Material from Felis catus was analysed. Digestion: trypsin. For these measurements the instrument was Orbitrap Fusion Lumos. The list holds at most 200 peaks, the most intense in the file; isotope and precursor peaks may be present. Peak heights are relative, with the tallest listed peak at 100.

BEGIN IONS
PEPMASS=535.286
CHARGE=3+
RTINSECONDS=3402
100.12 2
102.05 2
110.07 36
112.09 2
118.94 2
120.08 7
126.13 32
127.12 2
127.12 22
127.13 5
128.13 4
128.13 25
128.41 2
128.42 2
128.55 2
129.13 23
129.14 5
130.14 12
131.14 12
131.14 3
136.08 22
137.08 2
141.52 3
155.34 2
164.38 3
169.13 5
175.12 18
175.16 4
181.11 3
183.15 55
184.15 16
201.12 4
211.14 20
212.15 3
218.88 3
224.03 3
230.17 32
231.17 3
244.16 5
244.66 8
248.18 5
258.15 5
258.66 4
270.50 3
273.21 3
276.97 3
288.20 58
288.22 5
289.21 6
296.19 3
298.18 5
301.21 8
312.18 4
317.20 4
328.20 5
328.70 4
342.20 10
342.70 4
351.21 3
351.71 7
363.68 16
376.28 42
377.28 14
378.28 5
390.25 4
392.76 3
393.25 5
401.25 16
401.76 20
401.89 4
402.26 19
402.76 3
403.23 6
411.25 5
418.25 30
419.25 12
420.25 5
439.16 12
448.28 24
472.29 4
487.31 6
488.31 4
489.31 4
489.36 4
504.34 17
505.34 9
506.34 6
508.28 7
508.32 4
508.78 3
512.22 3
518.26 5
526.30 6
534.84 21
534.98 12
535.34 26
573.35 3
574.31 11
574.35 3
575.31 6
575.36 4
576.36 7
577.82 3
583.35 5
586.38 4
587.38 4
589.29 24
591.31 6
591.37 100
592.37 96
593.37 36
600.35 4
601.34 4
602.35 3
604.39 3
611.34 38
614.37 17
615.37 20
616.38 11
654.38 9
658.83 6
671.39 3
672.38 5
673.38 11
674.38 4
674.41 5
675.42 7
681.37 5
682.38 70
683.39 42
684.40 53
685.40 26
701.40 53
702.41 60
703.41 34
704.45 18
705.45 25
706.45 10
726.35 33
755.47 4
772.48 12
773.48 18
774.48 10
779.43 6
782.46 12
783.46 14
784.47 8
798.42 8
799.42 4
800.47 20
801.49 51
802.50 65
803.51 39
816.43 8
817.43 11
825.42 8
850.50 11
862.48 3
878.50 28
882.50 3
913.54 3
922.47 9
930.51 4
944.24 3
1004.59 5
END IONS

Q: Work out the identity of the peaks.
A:
* 175.12 = y1 +R
* 288.20 = y2 +L
* 403.23 = y3 +D
* 518.26 = y4 +D
* 589.29 = y5 +A
* 726.35 = y6 +H
* 363.68 = y6^2
* 825.42 = y7 +V
* 922.47 = y8 +P
* 301.21 = b1 +[TMT6plex]-A
* 448.28 = b2 +F
* 611.34 = b3 +Y
* 682.38 = b4 +A
* 779.43 = b5 +P
* 878.50 = b6 +V
* 508.28 = b7^2 +H
* 658.83 = b10^2 +ADD
* 273.21 = a1
* 583.35 = a3
* 654.38 = a4
* 850.50 = a6
* 439.16 = HADD internal
* 110.07 = Imm-H
* 112.09 = Imm-R-NH3
* 120.08 = Imm-F
* 136.08 = Imm-Y
* 230.17 = intact tag
* 126.13 = reporter ion
* 127.12 = reporter ion
* 127.12 = reporter ion
* 127.13 = reporter ion
* 128.13 = reporter ion
* 128.13 = reporter ion
* 129.13 = reporter ion
* 129.14 = reporter ion
* 130.14 = reporter ion
* 131.14 = reporter ion
* 131.14 = reporter ion
* 137.08 = Imm-Y iso1
* 231.17 = intact tag iso1
* 289.21 = y2 iso1
* 508.78 = b7^2 iso1

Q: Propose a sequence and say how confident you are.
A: [TMT6plex]-AFYAPVHADDLR [0.99]

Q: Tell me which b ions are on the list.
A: b1, b2, b3, b4, b5, b6, b7 and b10.

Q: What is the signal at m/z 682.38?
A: For m/z 682.38, the assignment is b4: the first 4 residues (AFYA), charge 1+.

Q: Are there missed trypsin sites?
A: No, none.

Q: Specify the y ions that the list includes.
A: y1, y2, y3, y4, y5, y6, y7 and y8.